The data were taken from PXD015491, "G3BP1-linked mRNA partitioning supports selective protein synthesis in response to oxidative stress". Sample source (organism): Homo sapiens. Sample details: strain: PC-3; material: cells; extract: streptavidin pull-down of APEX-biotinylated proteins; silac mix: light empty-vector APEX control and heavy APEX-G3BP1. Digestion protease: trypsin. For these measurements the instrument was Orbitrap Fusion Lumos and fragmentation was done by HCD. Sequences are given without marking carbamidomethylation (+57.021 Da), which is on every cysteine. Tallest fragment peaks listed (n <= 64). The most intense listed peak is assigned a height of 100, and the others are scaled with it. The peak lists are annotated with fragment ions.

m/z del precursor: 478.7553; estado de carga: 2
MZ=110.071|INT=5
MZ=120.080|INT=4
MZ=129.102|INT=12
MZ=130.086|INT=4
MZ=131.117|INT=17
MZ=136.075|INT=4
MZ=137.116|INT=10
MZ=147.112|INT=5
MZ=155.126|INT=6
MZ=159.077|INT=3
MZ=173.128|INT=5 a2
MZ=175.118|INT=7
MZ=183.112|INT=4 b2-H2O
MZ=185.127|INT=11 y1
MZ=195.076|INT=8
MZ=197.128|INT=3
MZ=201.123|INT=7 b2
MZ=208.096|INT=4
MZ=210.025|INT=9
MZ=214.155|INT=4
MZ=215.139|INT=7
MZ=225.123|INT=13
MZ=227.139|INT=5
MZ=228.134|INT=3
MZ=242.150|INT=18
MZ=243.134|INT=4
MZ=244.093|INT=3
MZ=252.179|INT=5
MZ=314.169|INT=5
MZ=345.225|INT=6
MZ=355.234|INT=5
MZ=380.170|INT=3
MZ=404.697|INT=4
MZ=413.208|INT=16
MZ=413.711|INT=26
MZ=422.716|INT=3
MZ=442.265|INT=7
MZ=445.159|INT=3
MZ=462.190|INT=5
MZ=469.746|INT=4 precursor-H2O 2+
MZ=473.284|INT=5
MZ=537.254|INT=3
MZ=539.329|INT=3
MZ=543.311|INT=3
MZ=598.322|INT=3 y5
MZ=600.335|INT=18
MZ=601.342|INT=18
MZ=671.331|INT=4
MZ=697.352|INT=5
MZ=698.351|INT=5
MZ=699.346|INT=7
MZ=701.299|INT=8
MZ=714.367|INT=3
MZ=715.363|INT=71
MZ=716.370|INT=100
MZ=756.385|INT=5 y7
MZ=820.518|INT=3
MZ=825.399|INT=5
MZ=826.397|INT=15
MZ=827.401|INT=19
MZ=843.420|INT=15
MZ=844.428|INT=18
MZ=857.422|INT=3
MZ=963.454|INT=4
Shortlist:
#1 VTGTLDANR(+10.01) | 55%